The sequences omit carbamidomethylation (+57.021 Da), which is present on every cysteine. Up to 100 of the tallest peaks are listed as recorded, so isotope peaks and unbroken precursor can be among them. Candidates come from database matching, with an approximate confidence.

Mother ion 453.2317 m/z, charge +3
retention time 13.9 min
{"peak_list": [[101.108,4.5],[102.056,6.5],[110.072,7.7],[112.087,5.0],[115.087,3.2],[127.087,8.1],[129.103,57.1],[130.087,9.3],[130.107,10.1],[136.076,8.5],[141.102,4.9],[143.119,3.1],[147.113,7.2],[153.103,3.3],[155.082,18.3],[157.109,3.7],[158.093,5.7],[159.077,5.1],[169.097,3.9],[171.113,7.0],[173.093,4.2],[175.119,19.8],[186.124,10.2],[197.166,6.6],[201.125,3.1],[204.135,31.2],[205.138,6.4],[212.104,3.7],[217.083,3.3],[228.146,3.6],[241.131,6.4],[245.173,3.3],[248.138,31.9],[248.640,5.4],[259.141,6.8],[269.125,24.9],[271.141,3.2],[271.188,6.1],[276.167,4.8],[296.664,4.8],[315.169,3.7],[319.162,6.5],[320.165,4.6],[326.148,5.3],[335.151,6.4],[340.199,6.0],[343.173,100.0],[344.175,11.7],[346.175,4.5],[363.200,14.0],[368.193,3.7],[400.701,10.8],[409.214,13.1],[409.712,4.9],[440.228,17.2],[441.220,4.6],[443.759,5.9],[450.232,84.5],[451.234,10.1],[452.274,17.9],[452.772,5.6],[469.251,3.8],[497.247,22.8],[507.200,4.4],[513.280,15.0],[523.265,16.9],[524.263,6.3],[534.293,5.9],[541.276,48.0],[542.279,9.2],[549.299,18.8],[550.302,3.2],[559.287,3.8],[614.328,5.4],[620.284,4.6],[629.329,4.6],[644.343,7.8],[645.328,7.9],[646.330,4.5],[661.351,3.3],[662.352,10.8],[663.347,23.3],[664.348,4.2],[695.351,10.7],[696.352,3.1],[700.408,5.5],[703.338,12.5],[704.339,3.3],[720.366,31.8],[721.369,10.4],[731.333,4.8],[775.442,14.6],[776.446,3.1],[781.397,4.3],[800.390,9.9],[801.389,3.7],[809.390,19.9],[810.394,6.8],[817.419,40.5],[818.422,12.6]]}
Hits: {"RADPTPGNVSSTR": 0.99}
PTMs: none
Calculated monoisotopic mass: 1356.6746 Da
Error: -1.0 ppm
Intensity explained: 62%
Cleavages seen: 11 of 12
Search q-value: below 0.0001
From protein: Microbial-type PARG catalytic domain-containing protein (FUG_LOCUS477353, A0A2H3H0W6)
Residues: 26-38
Organism: Gibberella zeae
Measured neutral mass: 1356.673 Da
Order taken from the database: R1-A2
Annotated peaks: 175.119 (y1), 276.167 (y2), 363.200 (y3), 450.232 (y4), 549.299 (y5), 663.347 (y6), 720.366 (y7), 817.419 (y8), 409.214 (y8++), 228.146 (b2), 343.173 (b3), 440.228 (b4), 541.276 (b5), 271.141 (b5++), 695.351 (b7), 809.390 (b8), 157.109 (y1-H2O), 158.093 (y1-NH3), 259.141 (y2-NH3), 346.175 (y3-NH3), 645.328 (y6-H2O), 703.338 (y7-NH3), 800.390 (y8-NH3), 400.701 (y8-NH3++), 326.148 (b3-NH3), 212.104 (b4-NH3++), 523.265 (b5-H2O), 513.280 (a5), 781.397 (a8), 127.087 (internal PG-CO), 155.082 (internal PG), 269.125 (internal PGN), 368.193 (internal PGNV), 112.087 (R-NH3 immonium), 344.175 (b3 iso1), 409.712 (y8++ iso1), 451.234 (y4 iso1), 542.279 (b5 iso1), 550.302 (y5 iso1), 646.330 (y6-H2O iso1), 664.348 (y6 iso1), 696.352 (b7 iso1), 704.339 (y7-NH3 iso1), 721.369 (y7 iso1), 801.389 (y8-NH3 iso1), 810.394 (b8 iso1), 818.422 (y8 iso1)

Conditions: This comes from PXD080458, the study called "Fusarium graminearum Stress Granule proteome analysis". Organism(s): Fusarium graminearum. Experimental condition: extract: stress granule-enriched fraction. The protease used was trypsin. Acquired on Q Exactive.